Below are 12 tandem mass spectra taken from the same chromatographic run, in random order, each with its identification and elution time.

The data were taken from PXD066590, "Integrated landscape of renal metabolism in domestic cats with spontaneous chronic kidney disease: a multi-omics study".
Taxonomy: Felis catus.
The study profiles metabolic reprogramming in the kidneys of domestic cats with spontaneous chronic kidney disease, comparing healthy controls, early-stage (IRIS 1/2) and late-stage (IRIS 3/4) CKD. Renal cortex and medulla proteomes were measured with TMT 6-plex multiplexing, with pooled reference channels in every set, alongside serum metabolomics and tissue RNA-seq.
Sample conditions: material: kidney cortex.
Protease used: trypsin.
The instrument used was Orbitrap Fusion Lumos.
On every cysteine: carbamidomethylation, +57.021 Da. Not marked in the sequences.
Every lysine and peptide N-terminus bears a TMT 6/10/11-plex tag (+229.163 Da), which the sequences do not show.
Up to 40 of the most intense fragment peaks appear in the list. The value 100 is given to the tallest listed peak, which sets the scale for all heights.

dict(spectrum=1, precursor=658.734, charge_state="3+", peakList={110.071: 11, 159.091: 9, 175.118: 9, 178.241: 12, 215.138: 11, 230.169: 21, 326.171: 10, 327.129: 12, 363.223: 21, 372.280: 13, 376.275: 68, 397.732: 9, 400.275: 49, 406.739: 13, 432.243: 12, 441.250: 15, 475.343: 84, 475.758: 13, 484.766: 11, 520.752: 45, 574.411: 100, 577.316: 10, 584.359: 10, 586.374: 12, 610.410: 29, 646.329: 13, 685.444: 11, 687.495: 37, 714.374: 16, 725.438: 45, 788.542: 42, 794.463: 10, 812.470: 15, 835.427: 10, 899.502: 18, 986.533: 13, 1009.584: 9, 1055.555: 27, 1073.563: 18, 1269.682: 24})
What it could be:
1. GIPLDSSSSLTIVVK, 99%
Annotated peaks:
376.275,y1
475.343,y2
574.411,y3
687.495,y4
788.542,y5
400.275,b2
610.410,b4
725.438,b5
812.470,b6
899.502,b7
986.533,b8
1073.563,b9
794.463,b6-H2O
1055.555,b9-H2O
1269.682,b11-H2O
372.280,a2
215.138,internal LT
326.171,internal PLD
230.169,intact tag
Elution time: 138.9 minutes

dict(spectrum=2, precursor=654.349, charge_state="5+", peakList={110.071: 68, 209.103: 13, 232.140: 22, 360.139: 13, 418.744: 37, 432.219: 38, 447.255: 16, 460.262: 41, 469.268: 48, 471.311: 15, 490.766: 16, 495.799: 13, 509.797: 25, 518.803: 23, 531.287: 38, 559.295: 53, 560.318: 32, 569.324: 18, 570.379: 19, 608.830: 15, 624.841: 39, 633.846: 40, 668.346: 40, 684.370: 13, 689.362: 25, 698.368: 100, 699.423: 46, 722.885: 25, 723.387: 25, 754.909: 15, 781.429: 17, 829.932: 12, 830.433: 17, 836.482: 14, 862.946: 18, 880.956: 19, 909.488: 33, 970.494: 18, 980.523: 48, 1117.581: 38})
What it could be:
1. LQVEHTVTEEITDVDLVHAQIHVAEGR, 99%
Annotated peaks:
232.140,y2
432.219,y4
531.287,y5
668.346,y6
781.429,y7
909.488,y8
980.523,y9
490.766,y9 2+
1117.581,y10
559.295,y10 2+
608.830,y11 2+
722.885,y13 2+
829.932,y15 2+
471.311,b2
570.379,b3
699.423,b4
836.482,b5
418.744,b5 2+
469.268,b6 2+
518.803,b7 2+
569.324,b8 2+
633.846,b9 2+
698.368,b10 2+
754.909,b11 2+
862.946,b13 2+
460.262,b6-H2O 2+
509.797,b7-H2O 2+
560.318,b8-H2O 2+
624.841,b9-H2O 2+
689.362,b10-H2O 2+
209.103,internal HA
360.139,internal TEE
110.071,imm H
723.387,y13 2+ M+1
830.433,y15 2+ M+1
Elution time: 123.9 minutes

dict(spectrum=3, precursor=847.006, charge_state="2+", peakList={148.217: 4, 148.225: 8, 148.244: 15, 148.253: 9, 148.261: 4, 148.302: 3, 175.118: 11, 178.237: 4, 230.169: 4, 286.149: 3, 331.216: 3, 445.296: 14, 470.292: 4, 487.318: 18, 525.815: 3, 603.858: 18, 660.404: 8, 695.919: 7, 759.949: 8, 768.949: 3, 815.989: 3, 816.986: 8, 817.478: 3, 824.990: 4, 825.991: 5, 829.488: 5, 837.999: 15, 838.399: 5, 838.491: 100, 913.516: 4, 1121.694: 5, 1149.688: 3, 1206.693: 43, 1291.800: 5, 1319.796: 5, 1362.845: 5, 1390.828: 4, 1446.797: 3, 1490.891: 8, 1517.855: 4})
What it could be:
1. TRPPVAAGAVGLAQR, 99%
Annotated peaks:
175.118,y1
913.516,y10
331.216,b1
487.318,b2
525.815,b9 2+
1149.688,b10
603.858,b11 2+
1319.796,b12
660.404,b12 2+
1390.828,b13
695.919,b13 2+
759.949,b14 2+
286.149,y2-NH3
470.292,b2-NH3
1121.694,a10
1291.800,a12
837.999,precursor-H2O 2+
838.491,precursor-NH3 2+
230.169,intact tag
Elution time: 34.7 minutes

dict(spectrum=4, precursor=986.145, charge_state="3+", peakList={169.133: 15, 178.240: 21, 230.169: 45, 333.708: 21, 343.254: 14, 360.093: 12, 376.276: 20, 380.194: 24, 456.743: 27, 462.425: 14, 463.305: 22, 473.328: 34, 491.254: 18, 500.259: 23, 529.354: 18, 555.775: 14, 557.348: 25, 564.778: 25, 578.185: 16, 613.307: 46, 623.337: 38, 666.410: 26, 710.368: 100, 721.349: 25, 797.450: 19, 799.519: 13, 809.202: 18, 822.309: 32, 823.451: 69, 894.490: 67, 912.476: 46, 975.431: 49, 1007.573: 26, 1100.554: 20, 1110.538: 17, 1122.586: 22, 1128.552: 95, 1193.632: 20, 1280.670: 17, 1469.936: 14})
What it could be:
1. LVSHMDSEPFSGCSADLALSCSK, 99%
Annotated peaks:
376.276,y1
463.305,y2
623.337,y3
710.368,y4
823.451,y5
894.490,y6
1007.573,y7
1193.632,y9
1280.670,y10
343.254,b1
529.354,b3
666.410,b4
333.708,b4 2+
797.450,b5
912.476,b6
456.743,b6 2+
500.259,b7 2+
1128.552,b8
564.778,b8 2+
613.307,b9 2+
975.431,b16 2+
491.254,b7-H2O 2+
1110.538,b8-H2O
555.775,b8-H2O 2+
721.349,b11-H2O 2+
1100.554,a8
230.169,intact tag
Elution time: 120.6 minutes

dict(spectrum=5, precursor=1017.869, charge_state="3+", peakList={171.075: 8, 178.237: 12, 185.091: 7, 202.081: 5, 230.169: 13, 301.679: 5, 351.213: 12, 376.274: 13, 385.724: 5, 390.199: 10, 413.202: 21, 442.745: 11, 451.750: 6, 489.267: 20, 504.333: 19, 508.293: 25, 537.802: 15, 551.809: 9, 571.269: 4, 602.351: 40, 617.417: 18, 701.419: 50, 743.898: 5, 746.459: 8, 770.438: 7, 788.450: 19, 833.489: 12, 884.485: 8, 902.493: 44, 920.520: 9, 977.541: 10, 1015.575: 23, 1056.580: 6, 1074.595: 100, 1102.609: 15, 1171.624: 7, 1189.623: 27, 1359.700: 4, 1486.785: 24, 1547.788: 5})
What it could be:
1. CVLVSNLSSTSSTPSLDPGSSELQK, 99%
Annotated peaks:
376.274,y1
504.333,y2
617.417,y3
746.459,y4
833.489,y5
920.520,y6
977.541,y7
1074.595,y8
537.802,y8 2+
1486.785,y12
743.898,y12 2+
390.199,b1
489.267,b2
602.351,b3
701.419,b4
788.450,b5
902.493,b6
1015.575,b7
1102.609,b8
1056.580,y8-H2O
770.438,b5-H2O
884.485,b6-H2O
1171.624,b9-H2O
1359.700,b11-H2O
1547.788,b13-H2O
185.091,internal PS
202.081,internal SN
413.202,internal PSLD
571.269,internal PGSSEL
230.169,intact tag
Elution time: 129.4 minutes

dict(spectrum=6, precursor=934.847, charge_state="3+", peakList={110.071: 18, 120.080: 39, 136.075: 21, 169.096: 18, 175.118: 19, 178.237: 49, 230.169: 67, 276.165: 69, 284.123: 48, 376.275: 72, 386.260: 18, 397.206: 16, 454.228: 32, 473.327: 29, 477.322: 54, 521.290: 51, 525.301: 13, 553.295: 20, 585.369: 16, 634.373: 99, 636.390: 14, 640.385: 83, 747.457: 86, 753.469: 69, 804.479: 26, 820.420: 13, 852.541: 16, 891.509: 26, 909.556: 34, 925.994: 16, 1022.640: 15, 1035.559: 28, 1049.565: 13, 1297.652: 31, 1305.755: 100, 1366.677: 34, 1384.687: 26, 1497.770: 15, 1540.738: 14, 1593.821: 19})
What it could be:
1. GAYIIGSSGFDSIPADLGVIYTK, 99%
Annotated peaks:
376.275,y1
477.322,y2
640.385,y3
753.469,y4
852.541,y5
909.556,y6
1022.640,y7
1305.755,y10
521.290,b3
634.373,b4
747.457,b5
804.479,b6
891.509,b7
1035.559,b9
1297.652,b11
1384.687,b12
1497.770,b13
1366.677,b12-H2O
169.096,internal PA
284.123,internal PAD
397.206,internal IPAD
454.228,internal PADLG
553.295,internal PADLGV
120.080,imm F
136.075,imm Y
230.169,intact tag
Elution time: 156.3 minutes

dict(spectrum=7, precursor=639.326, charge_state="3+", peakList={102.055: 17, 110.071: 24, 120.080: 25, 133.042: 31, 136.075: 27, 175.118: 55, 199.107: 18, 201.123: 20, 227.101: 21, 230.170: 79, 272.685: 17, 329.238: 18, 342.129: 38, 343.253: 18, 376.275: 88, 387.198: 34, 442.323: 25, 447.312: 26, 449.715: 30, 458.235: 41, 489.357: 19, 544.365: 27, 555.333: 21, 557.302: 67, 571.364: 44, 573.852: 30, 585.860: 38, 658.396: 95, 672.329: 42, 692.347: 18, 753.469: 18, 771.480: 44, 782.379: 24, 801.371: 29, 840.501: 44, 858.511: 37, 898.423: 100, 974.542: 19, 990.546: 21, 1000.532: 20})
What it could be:
1. VLESLSCPEDVAPDR, 99%
Annotated peaks:
175.118,y1
387.198,y3
458.235,y4
557.302,y5
672.329,y6
801.371,y7
898.423,y8
449.715,y8 2+
329.238,b1
442.323,b2
571.364,b3
658.396,b4
771.480,b5
858.511,b6
753.469,b5-H2O
840.501,b6-H2O
1000.532,b7-H2O
199.107,internal PE-CO
201.123,internal SL
227.101,internal PE
342.129,internal PED
102.055,imm E
133.042,imm C(cam)
230.170,intact tag
Elution time: 114.9 minutes

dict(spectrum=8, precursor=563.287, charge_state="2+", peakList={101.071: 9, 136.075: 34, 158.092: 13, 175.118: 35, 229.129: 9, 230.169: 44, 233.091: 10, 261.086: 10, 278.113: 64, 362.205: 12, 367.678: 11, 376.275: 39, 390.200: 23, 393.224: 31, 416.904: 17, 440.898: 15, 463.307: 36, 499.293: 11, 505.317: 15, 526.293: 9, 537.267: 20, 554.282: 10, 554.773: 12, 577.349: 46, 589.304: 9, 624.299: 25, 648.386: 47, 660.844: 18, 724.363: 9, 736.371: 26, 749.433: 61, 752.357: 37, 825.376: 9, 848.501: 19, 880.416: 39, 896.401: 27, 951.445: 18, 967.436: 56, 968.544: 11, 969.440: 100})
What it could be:
1. CFSQQAR, 99%
Annotated peaks:
175.118,y1
589.304,y5
736.371,y6
390.200,b1
537.267,b2
624.299,b3
752.357,b4
880.416,b5
951.445,b6
158.092,y1-NH3
229.129,y2-NH3
362.205,a1
724.363,a4
554.282,precursor-H2O 2+
554.773,precursor-NH3 2+
101.071,imm Q
230.169,intact tag
Elution time: 22.7 minutes

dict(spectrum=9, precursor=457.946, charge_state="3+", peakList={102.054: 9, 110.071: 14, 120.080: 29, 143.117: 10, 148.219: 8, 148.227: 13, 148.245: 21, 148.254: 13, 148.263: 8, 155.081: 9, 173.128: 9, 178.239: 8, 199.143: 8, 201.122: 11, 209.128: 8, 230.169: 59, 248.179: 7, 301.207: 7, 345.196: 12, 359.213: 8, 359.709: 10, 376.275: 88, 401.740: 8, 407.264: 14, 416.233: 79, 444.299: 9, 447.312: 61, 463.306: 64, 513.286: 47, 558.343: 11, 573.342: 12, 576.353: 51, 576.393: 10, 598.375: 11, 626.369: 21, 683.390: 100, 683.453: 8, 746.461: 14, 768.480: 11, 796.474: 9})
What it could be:
1. ADPLGLEAK, 99%
Annotated peaks:
376.275,y1
447.312,y2
576.353,y3
746.461,y5
301.207,b1
416.233,b2
513.286,b3
626.369,b4
683.390,b5
796.474,b6
558.343,y3-H2O
598.375,a4
768.480,a6
102.054,imm E
230.169,intact tag
Elution time: 93.6 minutes

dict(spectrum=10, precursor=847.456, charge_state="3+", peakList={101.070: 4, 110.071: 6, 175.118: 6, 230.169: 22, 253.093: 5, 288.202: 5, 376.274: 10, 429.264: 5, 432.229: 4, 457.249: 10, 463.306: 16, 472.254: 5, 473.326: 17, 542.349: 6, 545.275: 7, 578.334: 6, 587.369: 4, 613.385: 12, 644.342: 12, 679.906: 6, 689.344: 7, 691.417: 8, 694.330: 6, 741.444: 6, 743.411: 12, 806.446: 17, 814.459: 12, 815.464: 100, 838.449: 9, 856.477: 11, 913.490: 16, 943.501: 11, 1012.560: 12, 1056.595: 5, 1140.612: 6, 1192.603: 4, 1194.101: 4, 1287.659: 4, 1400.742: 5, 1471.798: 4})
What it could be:
1. AQLAQDGVQLCALHDLDSK, 99%
Annotated peaks:
376.274,y1
463.306,y2
578.334,y3
691.417,y4
806.446,y5
943.501,y6
472.254,y6 2+
1056.595,y7
1287.659,y9
1400.742,y10
429.264,b2
542.349,b3
613.385,b4
741.444,b5
856.477,b6
913.490,b7
1012.560,b8
1140.612,b9
253.093,internal HD
101.070,imm Q
110.071,imm H
230.169,intact tag
Elution time: 118.7 minutes

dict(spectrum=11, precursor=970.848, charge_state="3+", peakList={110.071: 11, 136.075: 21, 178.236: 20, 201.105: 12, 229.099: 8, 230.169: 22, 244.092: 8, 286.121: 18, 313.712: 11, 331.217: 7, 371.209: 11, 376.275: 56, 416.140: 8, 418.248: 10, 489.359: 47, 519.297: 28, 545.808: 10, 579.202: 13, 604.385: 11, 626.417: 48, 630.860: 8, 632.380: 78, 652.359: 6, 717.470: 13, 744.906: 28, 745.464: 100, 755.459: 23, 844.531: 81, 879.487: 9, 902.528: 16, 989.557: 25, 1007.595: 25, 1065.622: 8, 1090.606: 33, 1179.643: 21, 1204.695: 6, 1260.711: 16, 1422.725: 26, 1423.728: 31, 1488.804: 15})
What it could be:
1. TSTLIVYGDQDPMGLTSFEHLK, 99%
Annotated peaks:
376.275,y1
489.359,y2
626.417,y3
313.712,y3 2+
755.459,y4
902.528,y5
989.557,y6
1090.606,y7
545.808,y7 2+
1260.711,y9
630.860,y9 2+
1488.804,y11
744.906,y11 2+
331.217,b1
418.248,b2
519.297,b3
632.380,b4
745.464,b5
844.531,b6
1007.595,b7
1179.643,b9
1422.725,b11
604.385,a4
717.470,a5
201.105,internal PM-CO
229.099,internal PM
244.092,internal DQ
286.121,internal PMG
416.140,internal GDQD
110.071,imm H
136.075,imm Y
230.169,intact tag
1423.728,b11 M+1
Elution time: 145.0 minutes

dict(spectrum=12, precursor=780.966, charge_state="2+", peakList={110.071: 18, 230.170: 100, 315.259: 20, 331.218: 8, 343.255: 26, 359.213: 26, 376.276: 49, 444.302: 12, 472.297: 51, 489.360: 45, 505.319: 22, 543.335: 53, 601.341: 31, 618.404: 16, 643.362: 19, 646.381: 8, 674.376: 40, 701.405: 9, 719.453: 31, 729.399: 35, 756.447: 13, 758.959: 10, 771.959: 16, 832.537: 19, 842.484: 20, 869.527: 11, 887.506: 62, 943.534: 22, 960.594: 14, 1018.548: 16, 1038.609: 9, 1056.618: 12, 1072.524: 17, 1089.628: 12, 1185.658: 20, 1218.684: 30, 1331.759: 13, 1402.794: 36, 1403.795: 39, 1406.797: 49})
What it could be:
1. IEEQLTLEK, 99%
Annotated peaks:
376.276,y1
505.319,y2
618.404,y3
719.453,y4
832.537,y5
960.594,y6
1089.628,y7
1218.684,y8
343.255,b1
472.297,b2
601.341,b3
729.399,b4
842.484,b5
943.534,b6
1056.618,b7
1185.658,b8
1038.609,b7-H2O
315.259,a1
444.302,a2
701.405,a4
771.959,precursor-H2O 2+
230.170,intact tag
Probable second peptide in the scan: ELAMPGEDLK/2 at m/z 780.94, with y2 489.360, b3 543.335, b4 674.376, y6 887.506, y7 1018.548, b8 1072.524
Elution time: 106.2 minutes